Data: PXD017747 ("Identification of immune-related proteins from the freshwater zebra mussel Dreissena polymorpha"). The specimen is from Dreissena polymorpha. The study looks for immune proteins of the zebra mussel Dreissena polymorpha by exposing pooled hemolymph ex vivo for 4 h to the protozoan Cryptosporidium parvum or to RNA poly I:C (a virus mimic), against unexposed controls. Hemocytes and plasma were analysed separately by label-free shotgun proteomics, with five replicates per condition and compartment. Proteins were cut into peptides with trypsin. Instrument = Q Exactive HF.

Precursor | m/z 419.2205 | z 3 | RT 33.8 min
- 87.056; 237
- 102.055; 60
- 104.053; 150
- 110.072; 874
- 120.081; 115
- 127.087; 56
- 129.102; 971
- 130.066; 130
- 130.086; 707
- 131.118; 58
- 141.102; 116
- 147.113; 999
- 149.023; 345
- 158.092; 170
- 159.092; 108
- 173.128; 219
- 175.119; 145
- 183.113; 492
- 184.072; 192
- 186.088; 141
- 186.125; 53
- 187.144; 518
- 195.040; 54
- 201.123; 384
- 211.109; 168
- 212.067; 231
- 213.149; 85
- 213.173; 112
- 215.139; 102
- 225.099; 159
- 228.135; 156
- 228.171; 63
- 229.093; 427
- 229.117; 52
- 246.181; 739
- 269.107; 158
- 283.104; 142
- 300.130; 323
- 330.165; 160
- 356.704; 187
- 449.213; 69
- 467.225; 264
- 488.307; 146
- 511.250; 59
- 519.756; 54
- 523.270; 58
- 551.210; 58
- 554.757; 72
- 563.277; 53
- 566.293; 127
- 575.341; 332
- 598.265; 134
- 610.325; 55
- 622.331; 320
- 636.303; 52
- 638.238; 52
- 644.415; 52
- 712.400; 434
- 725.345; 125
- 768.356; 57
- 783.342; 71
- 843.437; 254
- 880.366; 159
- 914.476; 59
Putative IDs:
* LNNAM[Oxidation]HALEVK - tentative, 50%
* LNNAMH[Oxidation]ALEVK - tentative, 50%
Too few site-determining ions to place the modification firmly.
Protein match: C1q domain-containing protein (DPMN_192711, A0A9D3Y575) | Position in protein: 8-18 | Taxon: Dreissena polymorpha | Measured neutral mass: 1254.640 Da
Fragment matches, taking the likeliest candidate: 87.06: imm. N, 102.06: imm. E, 104.05: imm. M, 110.07: imm. H, 129.10: y1-H2O, 130.09: y1-NH3, 147.11: y1, 211.11: b2-NH3, 228.14: b2, 228.17: y2-H2O, 246.18: y2, 300.13: internal NNA, 488.31: y4, 563.28: y10-NH3++, 843.44: y7, 914.48: y8